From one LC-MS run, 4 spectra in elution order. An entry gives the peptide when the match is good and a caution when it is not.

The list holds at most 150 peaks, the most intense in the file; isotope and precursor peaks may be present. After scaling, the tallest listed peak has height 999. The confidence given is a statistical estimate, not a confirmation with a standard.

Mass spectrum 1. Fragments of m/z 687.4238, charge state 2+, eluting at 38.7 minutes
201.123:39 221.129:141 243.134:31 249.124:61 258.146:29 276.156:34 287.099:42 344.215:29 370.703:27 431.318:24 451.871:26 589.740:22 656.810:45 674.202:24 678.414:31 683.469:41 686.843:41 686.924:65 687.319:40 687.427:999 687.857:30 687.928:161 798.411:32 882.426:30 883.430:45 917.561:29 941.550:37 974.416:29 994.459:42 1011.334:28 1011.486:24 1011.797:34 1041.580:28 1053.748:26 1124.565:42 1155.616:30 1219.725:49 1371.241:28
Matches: not identified
Precursor neutral mass: 1372.833 Da

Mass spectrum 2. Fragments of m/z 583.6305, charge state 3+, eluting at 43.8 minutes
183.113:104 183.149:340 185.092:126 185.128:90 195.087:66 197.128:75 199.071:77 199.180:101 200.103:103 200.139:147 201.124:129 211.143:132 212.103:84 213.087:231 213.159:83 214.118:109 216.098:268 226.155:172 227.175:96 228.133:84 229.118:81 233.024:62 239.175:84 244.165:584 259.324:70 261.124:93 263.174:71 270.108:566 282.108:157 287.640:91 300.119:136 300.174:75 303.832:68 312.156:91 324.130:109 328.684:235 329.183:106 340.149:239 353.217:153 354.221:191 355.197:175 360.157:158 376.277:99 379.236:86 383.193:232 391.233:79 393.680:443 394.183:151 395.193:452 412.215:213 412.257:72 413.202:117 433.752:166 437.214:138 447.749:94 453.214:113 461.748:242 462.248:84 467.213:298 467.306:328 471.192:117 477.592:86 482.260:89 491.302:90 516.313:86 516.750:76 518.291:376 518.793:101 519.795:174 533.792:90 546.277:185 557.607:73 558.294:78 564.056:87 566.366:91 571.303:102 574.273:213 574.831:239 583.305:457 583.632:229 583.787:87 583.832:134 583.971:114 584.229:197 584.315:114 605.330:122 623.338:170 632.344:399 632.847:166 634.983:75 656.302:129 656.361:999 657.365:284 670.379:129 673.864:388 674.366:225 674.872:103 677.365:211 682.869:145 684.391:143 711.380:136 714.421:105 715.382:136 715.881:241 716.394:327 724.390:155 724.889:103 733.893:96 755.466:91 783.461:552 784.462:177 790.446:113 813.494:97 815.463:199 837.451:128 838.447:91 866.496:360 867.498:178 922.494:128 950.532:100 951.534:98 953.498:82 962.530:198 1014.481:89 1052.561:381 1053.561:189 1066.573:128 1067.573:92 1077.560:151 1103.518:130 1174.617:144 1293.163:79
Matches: none found
Precursor neutral mass: 1747.870 Da

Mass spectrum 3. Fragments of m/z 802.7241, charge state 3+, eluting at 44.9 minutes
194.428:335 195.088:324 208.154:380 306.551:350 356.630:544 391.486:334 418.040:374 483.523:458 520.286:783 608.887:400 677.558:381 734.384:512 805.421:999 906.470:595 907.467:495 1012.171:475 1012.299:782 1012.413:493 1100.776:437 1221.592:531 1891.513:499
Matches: unassigned
Precursor neutral mass: 2405.150 Da

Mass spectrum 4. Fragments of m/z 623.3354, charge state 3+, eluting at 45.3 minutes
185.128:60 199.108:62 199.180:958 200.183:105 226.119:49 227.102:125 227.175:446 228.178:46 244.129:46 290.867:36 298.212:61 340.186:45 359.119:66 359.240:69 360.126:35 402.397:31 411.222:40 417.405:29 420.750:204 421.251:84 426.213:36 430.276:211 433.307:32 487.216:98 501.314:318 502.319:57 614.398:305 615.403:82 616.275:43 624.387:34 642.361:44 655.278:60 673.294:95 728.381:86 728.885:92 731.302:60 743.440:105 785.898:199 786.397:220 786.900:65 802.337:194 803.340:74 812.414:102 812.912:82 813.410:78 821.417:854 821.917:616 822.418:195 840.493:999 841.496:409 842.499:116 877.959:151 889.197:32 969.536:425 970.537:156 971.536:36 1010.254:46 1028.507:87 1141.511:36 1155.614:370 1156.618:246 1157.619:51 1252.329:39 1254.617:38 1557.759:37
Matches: unassigned
Precursor neutral mass: 1866.984 Da
Part of the spectrum fits: LLANGDKWEPELAAAIR [z=3] - b2+ = 227.175, b3+ = 298.212, y3+ = 359.240, y4+ = 430.276, y5+ = 501.314, y6+ = 614.398, y7+ = 743.440, y8+ = 840.493, y9+ = 969.536, y10+ = 1155.614

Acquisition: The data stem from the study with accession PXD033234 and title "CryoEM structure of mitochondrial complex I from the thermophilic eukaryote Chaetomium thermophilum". The sample analysed here came from Thermochaetoides thermophila. Mitochondrial complex I was purified from the thermophilic fungus Chaetomium thermophilum for a cryo-EM structure study. A single proteomic run checks the protein composition of the purified complex. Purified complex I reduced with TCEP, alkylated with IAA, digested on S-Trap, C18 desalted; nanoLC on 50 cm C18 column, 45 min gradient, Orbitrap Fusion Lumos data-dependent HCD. The sample: material: purified mitochondrial complex I. Proteins were digested with trypsin. Instrument: Orbitrap Fusion Lumos; fragmentation: HCD.